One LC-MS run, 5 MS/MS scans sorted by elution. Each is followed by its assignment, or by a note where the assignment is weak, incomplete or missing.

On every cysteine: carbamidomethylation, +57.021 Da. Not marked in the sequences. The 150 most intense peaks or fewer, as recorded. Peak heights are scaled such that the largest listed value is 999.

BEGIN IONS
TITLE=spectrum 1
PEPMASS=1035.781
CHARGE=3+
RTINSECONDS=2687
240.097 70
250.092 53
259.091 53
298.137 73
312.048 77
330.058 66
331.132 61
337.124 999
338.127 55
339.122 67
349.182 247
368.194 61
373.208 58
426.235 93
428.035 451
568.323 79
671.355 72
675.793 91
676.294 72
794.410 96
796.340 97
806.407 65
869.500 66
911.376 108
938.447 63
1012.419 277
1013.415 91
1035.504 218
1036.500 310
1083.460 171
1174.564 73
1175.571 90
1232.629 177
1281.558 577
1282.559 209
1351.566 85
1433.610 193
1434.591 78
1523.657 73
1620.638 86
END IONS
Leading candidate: QEKPAEKPAET[+79.9663]PVATS[+79.9663]PTATDSTSGDSSR 0.80; or QEKPAEKPAETPVAT[+79.9663]S[+79.9663]PTATDSTSGDSSR 0.05
Ion assignments for the first candidate: 240.10 -> b2-H2O, 349.18 -> y3, 368.19 -> b3-H2O, 426.24 -> internal-EKPA, 675.79 -> y14-H3PO4++, 676.29 -> y14-H3PO4++ isotope, 794.41 -> b7-NH3, 796.34 -> y8, 911.38 -> y9, 1012.42 -> y10, 1013.42 -> y10 isotope, 1083.46 -> y11, 1281.56 -> y13, 1282.56 -> y13 isotope, 1351.57 -> y26-H2O++, 1620.64 -> y16

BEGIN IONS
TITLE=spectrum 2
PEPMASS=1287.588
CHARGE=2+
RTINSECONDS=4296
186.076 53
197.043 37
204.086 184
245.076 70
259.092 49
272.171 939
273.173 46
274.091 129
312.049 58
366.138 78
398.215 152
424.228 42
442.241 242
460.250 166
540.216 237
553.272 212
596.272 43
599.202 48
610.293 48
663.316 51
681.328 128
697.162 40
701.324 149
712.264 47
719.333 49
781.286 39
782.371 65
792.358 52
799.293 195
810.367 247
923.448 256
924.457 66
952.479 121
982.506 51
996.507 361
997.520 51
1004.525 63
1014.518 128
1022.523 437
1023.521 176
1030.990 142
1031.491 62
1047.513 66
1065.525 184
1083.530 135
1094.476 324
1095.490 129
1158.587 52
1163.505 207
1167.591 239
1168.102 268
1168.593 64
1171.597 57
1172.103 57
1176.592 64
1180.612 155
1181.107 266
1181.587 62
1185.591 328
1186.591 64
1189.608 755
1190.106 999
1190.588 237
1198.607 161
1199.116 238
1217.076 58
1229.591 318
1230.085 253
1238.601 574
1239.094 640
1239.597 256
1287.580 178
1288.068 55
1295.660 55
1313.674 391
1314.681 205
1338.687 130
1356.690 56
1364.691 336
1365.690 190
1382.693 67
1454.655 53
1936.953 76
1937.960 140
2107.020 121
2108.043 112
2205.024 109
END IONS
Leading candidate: AKTDHGAEIVYKS[+79.9663]PVVSGDTS[+79.9663]PR 0.98
Calculated mass: 2573.1564 Da
Ion assignments: 272.17 -> y2, 273.17 -> y2 isotope, 442.24 -> y4-H3PO4, 540.22 -> y4, 553.27 -> b5, 610.29 -> b6, 663.32 -> b7-H2O, 681.33 -> b7, 701.32 -> y7-H3PO4, 712.26 -> y6, 781.29 -> y7-H2O, 782.37 -> a8, 792.36 -> b8-H2O, 799.29 -> y7, 810.37 -> b8, 923.45 -> b9, 924.46 -> b9 isotope, 996.51 -> y10-H3PO4, 1004.53 -> b10-H2O, 1022.52 -> b10, 1023.52 -> b10 isotope, 1030.99 -> y19-H3PO4++, 1031.49 -> y19-H3PO4++ isotope, 1094.48 -> y10, 1163.51 -> y11-H3PO4, 1167.59 -> b11-H2O, 1168.59 -> b11-H2O isotope, 1185.59 -> b11, 1186.59 -> b11 isotope, 1238.60 -> p-H3PO4++, 1239.09 -> p-H3PO4++ isotope, 1239.60 -> p-H3PO4++ 2nd isotope, 1287.58 -> p++, 1295.66 -> b12-H2O, 1313.67 -> b12, 1314.68 -> b12 isotope, 1382.69 -> b13-H3PO4, 1454.66 -> y13-H3PO4, 1936.95 -> b19-H3PO4, 1937.96 -> b19-H3PO4 isotope, 2205.02 -> b21-H3PO4

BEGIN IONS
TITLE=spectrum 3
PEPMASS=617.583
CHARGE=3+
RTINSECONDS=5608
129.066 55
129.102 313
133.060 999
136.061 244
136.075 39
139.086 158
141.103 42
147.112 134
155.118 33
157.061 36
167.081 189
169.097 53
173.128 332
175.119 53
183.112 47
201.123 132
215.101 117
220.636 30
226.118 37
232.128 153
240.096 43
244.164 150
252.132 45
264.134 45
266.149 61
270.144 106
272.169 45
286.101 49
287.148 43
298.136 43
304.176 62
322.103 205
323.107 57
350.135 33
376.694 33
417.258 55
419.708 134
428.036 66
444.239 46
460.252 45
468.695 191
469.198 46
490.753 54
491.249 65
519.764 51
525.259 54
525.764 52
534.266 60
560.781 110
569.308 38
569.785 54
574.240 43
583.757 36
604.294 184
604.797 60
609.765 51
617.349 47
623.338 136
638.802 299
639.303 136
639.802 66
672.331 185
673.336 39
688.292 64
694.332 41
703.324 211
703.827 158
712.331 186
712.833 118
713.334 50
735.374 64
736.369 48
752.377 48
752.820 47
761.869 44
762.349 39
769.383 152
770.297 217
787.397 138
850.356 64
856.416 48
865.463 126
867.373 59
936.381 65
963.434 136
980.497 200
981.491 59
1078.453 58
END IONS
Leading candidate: FRIS[+79.9663]HELDSASS[+79.9663]EVN 0.45; or FRIS[+79.9663]HELDSAS[+79.9663]SEVN 0.40; or FRIS[+79.9663]HELDS[+79.9663]ASSEVN 0.15
Ion assignments for the first candidate: 133.06 -> y1, 215.10 -> y2-NH3, 232.13 -> y2, 287.15 -> b2-NH3, 304.18 -> b2, 376.69 -> b6-H3PO4++, 417.26 -> b3, 490.75 -> b8-H3PO4++, 491.25 -> b8-H3PO4++ isotope, 534.27 -> b9-H3PO4++, 569.79 -> b10-H3PO4++, 574.24 -> b9-H2O++, 609.77 -> b10-H2O++, 623.34 -> b5-H3PO4, 752.38 -> b6-H3PO4, 850.36 -> b6, 865.46 -> b7-H3PO4, 963.43 -> b7, 980.50 -> b8-H3PO4, 1078.45 -> b8

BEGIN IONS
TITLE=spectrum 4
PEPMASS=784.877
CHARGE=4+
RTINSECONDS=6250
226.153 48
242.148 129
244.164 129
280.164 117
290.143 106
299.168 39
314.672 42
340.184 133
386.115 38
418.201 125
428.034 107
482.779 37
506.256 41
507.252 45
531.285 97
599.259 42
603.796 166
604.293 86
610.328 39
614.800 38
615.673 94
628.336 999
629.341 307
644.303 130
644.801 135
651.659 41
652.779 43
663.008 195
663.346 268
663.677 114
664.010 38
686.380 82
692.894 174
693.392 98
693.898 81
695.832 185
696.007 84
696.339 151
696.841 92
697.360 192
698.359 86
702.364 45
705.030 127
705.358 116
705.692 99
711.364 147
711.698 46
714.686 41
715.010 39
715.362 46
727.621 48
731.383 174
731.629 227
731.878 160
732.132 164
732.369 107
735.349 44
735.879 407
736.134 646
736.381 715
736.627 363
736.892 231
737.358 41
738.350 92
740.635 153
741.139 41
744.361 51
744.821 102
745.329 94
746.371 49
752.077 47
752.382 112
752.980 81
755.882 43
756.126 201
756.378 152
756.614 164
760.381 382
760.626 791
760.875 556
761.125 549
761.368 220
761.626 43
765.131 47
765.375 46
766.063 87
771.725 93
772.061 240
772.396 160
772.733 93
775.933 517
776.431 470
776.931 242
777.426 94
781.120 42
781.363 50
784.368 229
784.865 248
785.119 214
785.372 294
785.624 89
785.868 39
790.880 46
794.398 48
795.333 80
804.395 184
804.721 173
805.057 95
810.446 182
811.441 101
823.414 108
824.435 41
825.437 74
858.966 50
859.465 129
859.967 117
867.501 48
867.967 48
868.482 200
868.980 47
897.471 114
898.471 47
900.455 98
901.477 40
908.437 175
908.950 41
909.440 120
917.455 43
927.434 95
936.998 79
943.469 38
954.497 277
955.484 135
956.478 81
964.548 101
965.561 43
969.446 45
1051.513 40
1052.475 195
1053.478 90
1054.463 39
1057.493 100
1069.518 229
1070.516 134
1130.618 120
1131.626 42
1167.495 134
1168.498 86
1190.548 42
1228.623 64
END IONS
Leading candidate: LQGLHRQPGLRQPS[+79.9663]PSHDGSLS[+79.9663]PLQDR 0.98
Calculated mass: 3135.4765 Da
Ion assignments: 242.15 -> b2, 290.14 -> y2, 299.17 -> b3, 314.67 -> y5++, 418.20 -> y3, 531.29 -> y4, 603.80 -> y11-H3PO4++, 604.29 -> y11-H3PO4++ isotope, 610.33 -> y5-H2O, 628.34 -> y5, 629.34 -> y5 isotope, 652.78 -> y11++, 692.89 -> b12++, 693.39 -> b12++ isotope, 693.90 -> b12++ 2nd isotope, 695.83 -> y13-H3PO4++, 696.34 -> y13-H3PO4++ isotope, 696.84 -> y13-H3PO4++ 2nd isotope, 697.36 -> y6-H3PO4, 698.36 -> y6-H3PO4 isotope, 744.82 -> y13++, 760.38 -> p-H3PO4++++, 760.63 -> p-H3PO4++++ isotope, 760.88 -> p-H3PO4++++ 2nd isotope, 761.13 -> p-H3PO4++++ 3rd isotope, 775.93 -> b14-H3PO4++, 776.43 -> b14-H3PO4++ isotope, 776.93 -> b14-H3PO4++ 2nd isotope, 777.43 -> b14-H3PO4++ 3rd isotope, 784.87 -> p++++, 785.12 -> p++++ isotope, 785.37 -> p++++ 2nd isotope, 785.62 -> p++++ 3rd isotope, 795.33 -> y6, 810.45 -> y7-H3PO4, 867.97 -> b16-H3PO4++, 897.47 -> y8-H3PO4, 898.47 -> y8-H3PO4 isotope, 954.50 -> y9-H3PO4, 1052.48 -> y9, 1053.48 -> y9 isotope, 1069.52 -> y10-H3PO4, 1070.52 -> y10-H3PO4 isotope, 1167.50 -> y10, 1168.50 -> y10 isotope

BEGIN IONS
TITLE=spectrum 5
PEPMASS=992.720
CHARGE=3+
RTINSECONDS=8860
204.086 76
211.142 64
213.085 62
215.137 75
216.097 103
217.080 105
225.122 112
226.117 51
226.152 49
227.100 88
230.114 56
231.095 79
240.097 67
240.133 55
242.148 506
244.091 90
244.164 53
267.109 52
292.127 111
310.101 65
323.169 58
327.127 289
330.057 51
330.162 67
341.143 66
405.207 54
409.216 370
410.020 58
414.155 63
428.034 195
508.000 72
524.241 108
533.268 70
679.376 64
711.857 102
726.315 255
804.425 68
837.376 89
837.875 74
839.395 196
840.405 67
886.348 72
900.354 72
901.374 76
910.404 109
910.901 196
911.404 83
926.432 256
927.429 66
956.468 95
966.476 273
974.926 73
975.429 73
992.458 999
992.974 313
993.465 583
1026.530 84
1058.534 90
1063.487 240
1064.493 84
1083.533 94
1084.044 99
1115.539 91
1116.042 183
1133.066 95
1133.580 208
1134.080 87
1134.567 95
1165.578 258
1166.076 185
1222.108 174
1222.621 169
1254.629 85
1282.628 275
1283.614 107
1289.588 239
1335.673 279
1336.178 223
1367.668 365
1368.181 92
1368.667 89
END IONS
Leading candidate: SEQS[+79.9663]SMSIEFGQES[+79.9663]PEHSLAMDFSR 0.30; or SEQSSMS[+79.9663]IEFGQES[+79.9663]PEHSLAMDFSR 0.30; or SEQSS[+79.9663]MSIEFGQES[+79.9663]PEHSLAMDFSR 0.20; or S[+79.9663]EQSSMSIEFGQES[+79.9663]PEHSLAMDFSR 0.10
Ion assignments for the first candidate: 217.08 -> b2, 327.13 -> b3-H2O, 330.16 -> internal-SIE, 409.22 -> y3, 414.16 -> b4-H3PO4, 524.24 -> y4, 726.32 -> y6, 839.40 -> y7, 840.41 -> y7 isotope, 910.40 -> y16-H3PO4++, 910.90 -> y16-H3PO4++ isotope, 911.40 -> y16-H3PO4++ 2nd isotope, 926.43 -> y8, 927.43 -> y8 isotope, 974.93 -> y17-H3PO4++, 975.43 -> y17-H3PO4++ isotope, 1063.49 -> y9, 1064.49 -> y9 isotope, 1289.59 -> y11

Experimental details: Species listed for the study: Macaca mulatta and Rattus norvegicus. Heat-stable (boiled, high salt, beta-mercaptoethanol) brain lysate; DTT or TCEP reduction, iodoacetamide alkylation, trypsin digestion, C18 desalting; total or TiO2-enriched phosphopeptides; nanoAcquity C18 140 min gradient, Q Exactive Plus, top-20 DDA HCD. The sample: material: dorsolateral prefrontal cortex; time: 28.6 years of age; age group: aged; extract: heat-stable fraction, TiO2 phosphopeptide enrichment. Proteolysis was carried out with trypsin.